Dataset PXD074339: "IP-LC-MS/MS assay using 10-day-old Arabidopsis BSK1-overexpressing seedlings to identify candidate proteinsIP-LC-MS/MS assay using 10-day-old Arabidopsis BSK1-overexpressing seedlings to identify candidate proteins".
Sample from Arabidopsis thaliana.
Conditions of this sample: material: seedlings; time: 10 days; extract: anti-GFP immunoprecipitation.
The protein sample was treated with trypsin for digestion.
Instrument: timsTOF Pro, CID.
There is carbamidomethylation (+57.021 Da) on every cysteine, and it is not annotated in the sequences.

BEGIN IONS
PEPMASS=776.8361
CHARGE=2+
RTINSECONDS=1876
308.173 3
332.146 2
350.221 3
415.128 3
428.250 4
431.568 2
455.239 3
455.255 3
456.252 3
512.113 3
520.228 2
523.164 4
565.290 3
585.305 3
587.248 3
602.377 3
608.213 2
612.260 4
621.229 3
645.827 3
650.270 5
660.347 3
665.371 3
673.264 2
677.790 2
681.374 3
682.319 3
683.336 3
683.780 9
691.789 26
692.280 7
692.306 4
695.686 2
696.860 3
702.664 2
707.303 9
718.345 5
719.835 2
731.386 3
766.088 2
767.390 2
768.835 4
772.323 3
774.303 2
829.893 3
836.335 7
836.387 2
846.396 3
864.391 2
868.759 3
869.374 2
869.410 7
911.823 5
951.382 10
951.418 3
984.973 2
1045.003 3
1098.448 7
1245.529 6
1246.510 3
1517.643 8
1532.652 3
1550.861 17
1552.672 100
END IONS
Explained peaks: y6 650.270, y7 707.303, y8 836.335, y10 1098.448, y12++ 691.789, b3 308.173, b4 455.239, p 1552.672
Call: GIHFFDEGGSCNGR - 90%
Modified residues: only the fixed ones; Monoisotopic mass: 1551.6525 Da; Precursor error: +3.3 ppm; Intensity explained: 44%; Bond coverage: 6 of 13; Order taken from the database: G1-I2, F5-D6, G9-R14